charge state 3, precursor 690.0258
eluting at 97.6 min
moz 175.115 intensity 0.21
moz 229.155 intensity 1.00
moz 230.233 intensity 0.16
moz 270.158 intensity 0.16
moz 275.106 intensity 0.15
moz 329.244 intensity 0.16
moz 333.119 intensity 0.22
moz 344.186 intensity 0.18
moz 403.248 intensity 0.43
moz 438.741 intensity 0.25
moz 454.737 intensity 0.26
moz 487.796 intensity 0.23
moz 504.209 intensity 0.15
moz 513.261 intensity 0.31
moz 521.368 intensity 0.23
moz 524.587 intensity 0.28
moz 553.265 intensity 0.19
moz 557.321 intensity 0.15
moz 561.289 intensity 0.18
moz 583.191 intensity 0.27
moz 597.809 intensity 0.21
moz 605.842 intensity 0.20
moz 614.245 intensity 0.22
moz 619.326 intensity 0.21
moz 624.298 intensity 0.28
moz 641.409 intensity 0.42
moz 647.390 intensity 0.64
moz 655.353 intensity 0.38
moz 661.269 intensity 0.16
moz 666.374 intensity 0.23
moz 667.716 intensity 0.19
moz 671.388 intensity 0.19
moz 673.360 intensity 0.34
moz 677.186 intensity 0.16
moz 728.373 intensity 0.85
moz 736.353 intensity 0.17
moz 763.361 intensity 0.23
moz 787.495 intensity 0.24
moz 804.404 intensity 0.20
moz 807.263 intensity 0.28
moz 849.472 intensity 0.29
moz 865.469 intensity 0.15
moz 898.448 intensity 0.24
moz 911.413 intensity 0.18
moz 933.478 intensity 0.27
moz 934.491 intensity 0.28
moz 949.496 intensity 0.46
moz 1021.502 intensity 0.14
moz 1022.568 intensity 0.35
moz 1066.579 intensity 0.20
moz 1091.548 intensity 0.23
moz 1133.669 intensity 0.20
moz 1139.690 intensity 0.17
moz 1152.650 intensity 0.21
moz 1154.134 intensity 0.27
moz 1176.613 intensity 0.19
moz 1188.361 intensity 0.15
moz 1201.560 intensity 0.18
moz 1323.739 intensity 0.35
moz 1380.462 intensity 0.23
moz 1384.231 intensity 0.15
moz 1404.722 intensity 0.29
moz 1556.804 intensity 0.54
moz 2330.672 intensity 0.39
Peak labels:
438.741,y7²⁺
933.478,y8 +G
1091.548,y10 +SA
1556.804,y15-NH3
Possible sequences:
* FSM[+15.9949]LVAAIQSAGLMETLNR, possible

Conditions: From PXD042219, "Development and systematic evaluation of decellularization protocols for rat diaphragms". Taxon: Rattus norvegicus. About 5 mg decellularized diaphragm tissue was homogenized and lyophilized, then digested by filter-aided sample preparation (FASP). Nano-LC (UltiMate 3000) coupled to an ESI-QTOF Impact II mass spectrometer. Protease used: trypsin. Measurements were performed with impact II as the instrument.